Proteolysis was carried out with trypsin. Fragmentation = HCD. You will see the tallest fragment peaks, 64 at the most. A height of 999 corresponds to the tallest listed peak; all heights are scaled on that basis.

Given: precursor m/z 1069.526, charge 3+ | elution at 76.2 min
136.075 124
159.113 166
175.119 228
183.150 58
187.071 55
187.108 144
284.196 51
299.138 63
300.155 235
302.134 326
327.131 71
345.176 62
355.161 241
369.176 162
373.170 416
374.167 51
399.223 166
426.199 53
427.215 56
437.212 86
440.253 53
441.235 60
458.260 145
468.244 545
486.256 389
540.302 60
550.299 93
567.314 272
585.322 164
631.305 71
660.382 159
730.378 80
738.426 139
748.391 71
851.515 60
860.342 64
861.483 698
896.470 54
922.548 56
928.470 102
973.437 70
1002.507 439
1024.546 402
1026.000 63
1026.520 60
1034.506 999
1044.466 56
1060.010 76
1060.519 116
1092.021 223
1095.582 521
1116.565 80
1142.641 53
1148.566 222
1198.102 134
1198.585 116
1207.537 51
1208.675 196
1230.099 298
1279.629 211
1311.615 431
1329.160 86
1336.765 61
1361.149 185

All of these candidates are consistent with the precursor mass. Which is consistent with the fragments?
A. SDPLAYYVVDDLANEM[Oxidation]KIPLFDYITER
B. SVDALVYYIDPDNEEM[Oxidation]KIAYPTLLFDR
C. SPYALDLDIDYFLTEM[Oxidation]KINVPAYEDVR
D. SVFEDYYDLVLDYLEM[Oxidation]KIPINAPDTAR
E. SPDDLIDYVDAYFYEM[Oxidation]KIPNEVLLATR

B

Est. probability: 0.99
Assigned peaks:
175.119 → y1
437.212 → y3
550.299 → y4
861.483 → y7
1095.582 → y9
1208.675 → y10
1336.765 → y11
928.470 → y15(2+)
1034.506 → y17(2+)
1148.566 → y19(2+)
1230.099 → y20(2+)
1311.615 → y21(2+)
1361.149 → y22(2+)
187.108 → b2
302.134 → b3
373.170 → b4
486.256 → b5
585.322 → b6
748.391 → b7
1024.546 → b9
1092.021 → b19(2+)
1329.160 → b23(2+)
660.382 → y11-17(2+)
896.470 → y15-64(2+)
1002.507 → y17-64(2+)
1026.000 → y17-17(2+)
1116.565 → y19-64(2+)
1198.102 → y20-64(2+)
1279.629 → y21-64(2+)
355.161 → b4-18
468.244 → b5-18
567.314 → b6-18
730.378 → b7-18
159.113 → a2
345.176 → a4
458.260 → a5
187.071 → internal DA
284.196 → internal ALV
300.155 → internal DAL
327.131 → internal PDN
399.223 → internal VDAL
426.199 → internal VYY
136.075 → immonium Y